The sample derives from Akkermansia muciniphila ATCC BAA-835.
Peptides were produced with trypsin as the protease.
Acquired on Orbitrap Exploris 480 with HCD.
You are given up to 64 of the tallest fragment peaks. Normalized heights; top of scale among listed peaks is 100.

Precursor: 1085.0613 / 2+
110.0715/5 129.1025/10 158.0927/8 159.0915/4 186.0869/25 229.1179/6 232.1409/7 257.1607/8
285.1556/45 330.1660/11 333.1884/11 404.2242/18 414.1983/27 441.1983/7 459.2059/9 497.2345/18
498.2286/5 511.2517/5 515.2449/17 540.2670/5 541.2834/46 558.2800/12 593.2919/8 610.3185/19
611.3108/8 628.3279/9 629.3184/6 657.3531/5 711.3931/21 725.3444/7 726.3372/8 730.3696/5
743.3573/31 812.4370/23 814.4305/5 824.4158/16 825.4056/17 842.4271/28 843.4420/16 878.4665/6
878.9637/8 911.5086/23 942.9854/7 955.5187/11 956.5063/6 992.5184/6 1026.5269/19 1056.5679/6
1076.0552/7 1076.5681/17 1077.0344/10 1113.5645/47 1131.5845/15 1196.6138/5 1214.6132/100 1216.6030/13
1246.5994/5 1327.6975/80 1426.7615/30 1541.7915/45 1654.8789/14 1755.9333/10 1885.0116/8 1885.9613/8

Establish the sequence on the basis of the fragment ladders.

The neutral mass is 2168.108 Da for the 2+ precursor at m/z 1085.0613.

Reading from the C-terminal end, the y series starts at water plus a proton (19.018):
y2 232.1409: +213.1231 = a gap that may be G + R, or N + V (this step gives no order)
y3 333.1884: +101.0475 = T
y4 404.2242: +71.0358 = A
y5 541.2834: +137.0592 = H
y7 711.3931: +170.1097 = a gap that may be A + V, or G + L/I (this step gives no order)
y8 812.4370: +101.0439 = T
y9 911.5086: +99.0716 = V
y10 1026.5269: +115.0183 = D
y11 1113.5645: +87.0376 = S
y12 1214.6132: +101.0487 = T
y13 1327.6975: +113.0843 = L/I
y14 1426.7615: +99.0640 = V
y15 1541.7915: +115.0300 = D
y16 1654.8789: +113.0874 = L/I
y17 1755.9333: +101.0544 = T
Remainder from the last y ion to MH+: 413.18 = a gap that this step does not resolve

We read the b series from the N-terminus, starting from a proton (1.007):
b2 186.0869: +185.0796 = a gap that may be A + N, or G + Q (this step gives no order)
b3 285.1556: +99.0687 = V
b4 414.1983: +129.0427 = E
b5 515.2449: +101.0466 = T
b6 628.3279: +113.0830 = L/I
b7 743.3573: +115.0294 = D
b8 842.4271: +99.0698 = V
b9 955.5187: +113.0916 = L/I
b10 1056.5679: +101.0492 = T

Reading, N- to C-terminus: [185.0796]VETLDVLTSDVT[170.1097]HAT[213.1231] (unresolved stretches are given as masses). Leu and Ile weigh the same, so both are written L.

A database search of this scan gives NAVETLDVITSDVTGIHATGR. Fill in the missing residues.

185.0796 = NA (calculated 185.080)
170.1097 = GI (calculated 170.106)
213.1231 = GR (calculated 213.123)
Whole peptide: calculated 2168.107 Da, measured 2168.108.

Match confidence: high
Ion assignments: imm. H = 110.0715, a2 = 158.0927, b2 = 186.0869, int. VE = 229.1179, y2 = 232.1409, a3 = 257.1607, b3 = 285.1556, int. VET = 330.1660, y3 = 333.1884, y4 = 404.2242, b4 = 414.1983, int. ETLD = 459.2059, b5-H2O = 497.2345, b5 = 515.2449, y5 = 541.2834, b6-H2O = 610.3185, b6-NH3 = 611.3108, b6 = 628.3279, y7 = 711.3931, b7-H2O = 725.3444, b7-NH3 = 726.3372, b7 = 743.3573, y8 = 812.4370, a8 = 814.4305, b8-H2O = 824.4158, b8-NH3 = 825.4056, b8 = 842.4271, y17++ = 878.4665, y17++ isotope = 878.9637, y9 = 911.5086, y18++ = 942.9854, b9 = 955.5187, y19++ = 992.5184, y10 = 1026.5269, b10 = 1056.5679, precursor-H2O++ = 1076.0552, y11 = 1113.5645, y12-H2O = 1196.6138, y12 = 1214.6132, y13 = 1327.6975, y14 = 1426.7615, y15 = 1541.7915, y16 = 1654.8789, y17 = 1755.9333